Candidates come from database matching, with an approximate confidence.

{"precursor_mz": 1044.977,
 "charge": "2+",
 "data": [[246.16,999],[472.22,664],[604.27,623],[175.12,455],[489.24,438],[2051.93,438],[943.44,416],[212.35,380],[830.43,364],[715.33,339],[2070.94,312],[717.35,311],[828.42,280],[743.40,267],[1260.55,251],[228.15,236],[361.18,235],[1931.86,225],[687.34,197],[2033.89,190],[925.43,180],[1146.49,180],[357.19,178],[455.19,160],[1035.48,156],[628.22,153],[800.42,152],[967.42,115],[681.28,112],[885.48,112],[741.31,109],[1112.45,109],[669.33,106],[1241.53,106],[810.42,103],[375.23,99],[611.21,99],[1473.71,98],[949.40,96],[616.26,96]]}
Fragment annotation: 246.16 y(2) | 472.22 b(4) | 604.27 y(5) | 175.12 y(1) | 489.24 y(4) | 943.44 b(9) | 830.43 y(7) | 715.33 b(7) | 717.35 y(6) | 828.42 b(8) | 228.15 b(2) | 361.18 y(3) | 687.34 a(7) | 925.43 b(9)-H2O | 1146.49 y(9) | 357.19 b(3) | 455.19 b(4)-NH3 | 800.42 a(8) | 810.42 b(8)-H2O | 949.40 b(17)-NH3^2 | 616.26 b(6)
Top candidate: RAEDGSVIDYELIDQDAR with an aluminium ion in place of three protons (+23.958 Da) (unlocalised)
Reliability: high, 90%
Species: Homo sapiens
Precursor neutral mass: 2087.939 Da

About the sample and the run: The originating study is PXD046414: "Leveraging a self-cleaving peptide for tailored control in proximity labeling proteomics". Sampled organism(s): Homo sapiens. Conditions of this sample: material: cells; extract: streptavidin pull-down of biotinylated proteins. Proteins were cut into peptides with trypsin. The mass spectrometer was Q Exactive HF. Peaks come from MaxQuant's processed lists, in which most multiply charged fragments are given as 1+.